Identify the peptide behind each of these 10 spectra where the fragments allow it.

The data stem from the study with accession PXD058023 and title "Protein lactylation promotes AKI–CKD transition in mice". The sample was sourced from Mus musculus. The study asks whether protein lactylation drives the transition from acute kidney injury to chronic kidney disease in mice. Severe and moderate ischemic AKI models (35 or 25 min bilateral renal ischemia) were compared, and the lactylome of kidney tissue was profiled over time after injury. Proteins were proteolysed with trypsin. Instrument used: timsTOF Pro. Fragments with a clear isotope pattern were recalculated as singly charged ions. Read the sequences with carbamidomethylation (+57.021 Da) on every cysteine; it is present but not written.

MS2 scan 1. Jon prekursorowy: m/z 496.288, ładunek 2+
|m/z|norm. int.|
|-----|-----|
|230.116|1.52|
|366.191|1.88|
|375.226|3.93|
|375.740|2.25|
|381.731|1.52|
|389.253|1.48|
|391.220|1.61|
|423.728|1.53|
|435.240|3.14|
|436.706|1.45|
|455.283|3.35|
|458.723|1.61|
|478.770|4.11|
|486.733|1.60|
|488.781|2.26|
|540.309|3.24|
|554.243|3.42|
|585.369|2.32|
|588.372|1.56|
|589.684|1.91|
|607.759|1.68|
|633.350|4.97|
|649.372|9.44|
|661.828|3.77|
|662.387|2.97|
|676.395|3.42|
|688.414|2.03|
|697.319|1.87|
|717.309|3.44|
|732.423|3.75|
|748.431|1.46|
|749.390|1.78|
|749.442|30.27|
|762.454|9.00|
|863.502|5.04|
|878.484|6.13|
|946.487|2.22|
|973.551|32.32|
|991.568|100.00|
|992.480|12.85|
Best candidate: QTLK[+86.0368]M[+15.9949]IR
How sure: 40%
Fragment annotation: 435.24 y3; 649.37 y4; 762.45 y5; 381.73 y5++; 863.50 y6; 230.12 b2; 585.37 y4-CH4SO; 540.31 b4-NH3; 991.57 prec

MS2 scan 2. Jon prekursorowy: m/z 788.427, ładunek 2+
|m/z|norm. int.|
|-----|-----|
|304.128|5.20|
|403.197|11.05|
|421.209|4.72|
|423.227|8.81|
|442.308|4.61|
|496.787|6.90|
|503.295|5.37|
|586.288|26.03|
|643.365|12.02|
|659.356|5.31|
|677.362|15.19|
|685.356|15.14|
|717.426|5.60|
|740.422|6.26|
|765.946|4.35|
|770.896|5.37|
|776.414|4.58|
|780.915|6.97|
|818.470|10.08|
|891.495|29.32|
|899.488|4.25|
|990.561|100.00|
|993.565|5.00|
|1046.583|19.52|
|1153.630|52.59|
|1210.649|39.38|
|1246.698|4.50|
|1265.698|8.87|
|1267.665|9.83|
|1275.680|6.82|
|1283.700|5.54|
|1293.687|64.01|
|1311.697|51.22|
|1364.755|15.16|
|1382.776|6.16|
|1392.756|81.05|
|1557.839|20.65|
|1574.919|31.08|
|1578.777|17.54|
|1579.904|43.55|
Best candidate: HLPESLK[+86.0368]VYGTVF
How sure: 90%
Chemical formula: C75H114N16O21 | Calculated monoisotopic mass: 1574.8344 Da | Species: Mus musculus | Cleavage: one end was not made by the enzyme
Fragment annotation: 423.23 y4; 586.29 y5; 685.36 y6; 899.49 y7; 677.36 b6; 891.50 b7; 990.56 b8; 1153.63 b9; 1210.65 b10; 1311.70 b11; 659.36 b6-H2O; 1293.69 b11-H2O; 1392.76 b12-H2O; 1283.70 a11; 421.21 int VYGT; 740.42 int PESLK[+86.0368]V

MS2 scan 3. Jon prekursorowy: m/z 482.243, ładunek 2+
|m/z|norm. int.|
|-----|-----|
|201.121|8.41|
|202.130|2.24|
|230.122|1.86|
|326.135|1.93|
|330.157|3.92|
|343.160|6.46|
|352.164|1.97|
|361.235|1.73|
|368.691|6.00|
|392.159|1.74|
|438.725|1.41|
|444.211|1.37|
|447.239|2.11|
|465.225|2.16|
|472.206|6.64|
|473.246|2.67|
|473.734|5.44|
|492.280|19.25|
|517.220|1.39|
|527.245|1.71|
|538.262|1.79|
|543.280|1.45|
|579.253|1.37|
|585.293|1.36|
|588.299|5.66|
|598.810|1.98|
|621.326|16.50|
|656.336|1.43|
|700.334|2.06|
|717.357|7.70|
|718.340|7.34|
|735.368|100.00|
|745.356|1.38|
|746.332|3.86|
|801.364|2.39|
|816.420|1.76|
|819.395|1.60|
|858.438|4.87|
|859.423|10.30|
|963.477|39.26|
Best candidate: DINEMK[+86.0368]K
How sure: 70%
Also possible: DINEMKK[+86.0368], 20%
Species: Mus musculus
Fragment annotation, taking the likeliest candidate: 492.28 y3; 621.33 y4; 735.37 y5; 343.16 b3; 472.21 b4; 717.36 y5-H2O; 718.34 y5-NH3; 326.14 b3-NH3; 201.12 a2; 444.21 a4; 473.73 prec-NH3++; 963.48 prec

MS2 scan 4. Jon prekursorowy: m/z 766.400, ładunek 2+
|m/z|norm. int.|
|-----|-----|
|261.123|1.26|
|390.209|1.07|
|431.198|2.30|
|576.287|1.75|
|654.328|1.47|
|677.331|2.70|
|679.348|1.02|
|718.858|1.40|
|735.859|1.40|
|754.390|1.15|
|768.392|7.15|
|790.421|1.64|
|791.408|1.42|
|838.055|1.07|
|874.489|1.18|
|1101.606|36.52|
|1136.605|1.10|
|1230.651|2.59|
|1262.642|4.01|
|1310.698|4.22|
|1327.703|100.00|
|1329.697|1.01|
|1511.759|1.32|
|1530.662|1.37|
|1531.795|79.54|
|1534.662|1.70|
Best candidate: GFPEPK[+86.0368]LTWSQR
How sure: 85%
Chemical formula: C71H106N18O20 | Calculated monoisotopic mass: 1530.7831 Da | Species: Mus musculus
Fragment annotation: 390.21 y3; 576.29 y4; 677.33 y5; 790.42 y6; 1101.61 y8; 1230.65 y9; 1327.70 y10; 431.20 b4; 679.35 b11++; 1310.70 y10-NH3; 1531.80 prec

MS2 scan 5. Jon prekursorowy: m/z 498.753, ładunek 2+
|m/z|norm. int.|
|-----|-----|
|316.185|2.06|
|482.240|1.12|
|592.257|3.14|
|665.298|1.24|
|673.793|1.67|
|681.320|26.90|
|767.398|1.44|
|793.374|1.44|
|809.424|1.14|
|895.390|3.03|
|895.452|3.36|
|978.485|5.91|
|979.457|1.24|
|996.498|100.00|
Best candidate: TK[+86.0368]NFESGK
How sure: 40%
Fragment annotation: 681.32 y6; 895.45 y7; 316.19 b2; 793.37 b6; 996.50 prec

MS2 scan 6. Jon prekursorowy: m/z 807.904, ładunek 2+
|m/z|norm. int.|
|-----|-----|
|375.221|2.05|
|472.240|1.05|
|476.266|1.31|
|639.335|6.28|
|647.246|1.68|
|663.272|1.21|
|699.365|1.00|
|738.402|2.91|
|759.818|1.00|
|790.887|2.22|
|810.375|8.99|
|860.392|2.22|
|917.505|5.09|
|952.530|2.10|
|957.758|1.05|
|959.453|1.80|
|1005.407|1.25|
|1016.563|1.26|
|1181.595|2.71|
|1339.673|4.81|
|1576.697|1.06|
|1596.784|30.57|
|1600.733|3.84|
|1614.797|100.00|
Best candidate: QFSANDK[+86.0368]VYTVEK
How sure: 40%
Fragment annotation: 375.22 y3; 476.27 y4; 639.34 y5; 738.40 y6; 952.53 y7; 1181.60 y9; 663.27 b6; 1339.67 b11; 860.39 b7-NH3; 959.45 b8-NH3; 1614.80 prec

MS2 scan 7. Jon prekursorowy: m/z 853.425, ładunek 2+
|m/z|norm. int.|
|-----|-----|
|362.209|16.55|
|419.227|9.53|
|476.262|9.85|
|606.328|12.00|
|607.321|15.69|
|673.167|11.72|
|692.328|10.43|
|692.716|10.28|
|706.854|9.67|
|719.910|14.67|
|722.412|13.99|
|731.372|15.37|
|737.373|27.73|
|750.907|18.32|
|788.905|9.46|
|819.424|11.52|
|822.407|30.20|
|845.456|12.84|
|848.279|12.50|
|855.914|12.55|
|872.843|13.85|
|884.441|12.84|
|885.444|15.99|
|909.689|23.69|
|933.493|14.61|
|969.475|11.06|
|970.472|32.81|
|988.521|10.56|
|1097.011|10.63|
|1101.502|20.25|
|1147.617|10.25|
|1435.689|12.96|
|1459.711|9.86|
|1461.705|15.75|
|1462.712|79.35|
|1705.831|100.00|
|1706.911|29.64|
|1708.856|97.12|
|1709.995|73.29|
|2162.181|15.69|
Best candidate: MIFK[+86.0368]MFSQETVMK
How sure: 40%
Fragment annotation: 607.32 y5; 822.41 y7; 969.48 y8; 1461.71 y11; 731.37 y11++; 606.33 b4; 737.37 b5; 884.44 b6; 1705.83 prec

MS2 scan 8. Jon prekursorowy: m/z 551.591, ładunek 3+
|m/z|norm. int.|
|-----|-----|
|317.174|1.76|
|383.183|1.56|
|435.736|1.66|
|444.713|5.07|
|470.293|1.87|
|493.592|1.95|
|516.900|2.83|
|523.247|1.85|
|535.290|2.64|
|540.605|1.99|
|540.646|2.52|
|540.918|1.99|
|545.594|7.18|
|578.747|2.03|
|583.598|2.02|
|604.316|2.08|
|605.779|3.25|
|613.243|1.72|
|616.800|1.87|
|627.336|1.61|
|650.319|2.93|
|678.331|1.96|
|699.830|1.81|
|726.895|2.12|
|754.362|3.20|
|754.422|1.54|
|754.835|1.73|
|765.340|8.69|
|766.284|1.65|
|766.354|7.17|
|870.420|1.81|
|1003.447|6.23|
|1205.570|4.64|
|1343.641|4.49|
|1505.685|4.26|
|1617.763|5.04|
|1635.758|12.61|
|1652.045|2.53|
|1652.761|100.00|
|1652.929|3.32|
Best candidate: FYHPEK[+86.0368]DDGMLSK
How sure: 40%
Fragment annotation: 535.29 y5; 650.32 y6; 765.34 y7; 383.18 y7++; 1205.57 y10; 1505.69 y12; 444.71 b6++; 1003.45 b7; 870.42 b6-H2O; 545.59 prec-H2O+++; 1652.76 prec

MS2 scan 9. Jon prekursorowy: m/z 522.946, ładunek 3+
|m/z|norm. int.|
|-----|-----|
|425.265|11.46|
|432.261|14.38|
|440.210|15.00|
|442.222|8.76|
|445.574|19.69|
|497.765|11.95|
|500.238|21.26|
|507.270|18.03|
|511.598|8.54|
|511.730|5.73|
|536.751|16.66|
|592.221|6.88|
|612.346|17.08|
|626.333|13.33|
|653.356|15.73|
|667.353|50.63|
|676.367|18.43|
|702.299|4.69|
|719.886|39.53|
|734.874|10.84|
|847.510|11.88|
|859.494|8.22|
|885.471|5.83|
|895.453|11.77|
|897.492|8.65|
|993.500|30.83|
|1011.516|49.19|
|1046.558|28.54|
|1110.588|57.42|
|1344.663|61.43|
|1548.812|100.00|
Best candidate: QSQLVQEK[+86.0368]DHLR
How sure: 40%
Fragment annotation: 425.27 y3; 1011.52 y7; 1110.59 y8; 612.35 y9++; 676.37 y10++; 719.89 y11++; 993.50 y7-H2O; 440.21 b4-NH3; 667.35 b6-NH3

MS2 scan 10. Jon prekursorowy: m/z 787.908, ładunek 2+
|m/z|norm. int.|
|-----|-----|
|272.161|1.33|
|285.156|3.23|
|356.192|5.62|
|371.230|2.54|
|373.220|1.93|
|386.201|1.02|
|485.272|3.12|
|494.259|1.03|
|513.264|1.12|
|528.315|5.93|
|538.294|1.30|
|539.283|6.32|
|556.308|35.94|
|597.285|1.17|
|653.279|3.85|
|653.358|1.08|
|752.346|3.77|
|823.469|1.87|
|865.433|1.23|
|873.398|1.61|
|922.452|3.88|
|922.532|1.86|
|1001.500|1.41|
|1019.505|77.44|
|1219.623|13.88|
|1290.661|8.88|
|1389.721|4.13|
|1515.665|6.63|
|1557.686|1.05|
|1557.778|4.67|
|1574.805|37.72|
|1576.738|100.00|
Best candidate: ANVAK[+72.0211]PGLVDDFEK
How sure: 75%
Fragment annotation: 653.28 y5; 752.35 y6; 865.43 y7; 922.45 y8; 1019.51 y9; 1219.62 y10; 1290.66 y11; 1389.72 y12; 285.16 b3; 356.19 b4; 556.31 b5; 653.36 b6; 823.47 b8; 922.53 b9; 1001.50 y9-H2O; 538.29 b5-H2O; 539.28 b5-NH3; 528.32 a5; 1574.81 prec; 272.16 int AK[+72.0211]; 371.23 int VAK[+72.0211]; 485.27 int NVAK[+72.0211]; 597.29 int PGLVDD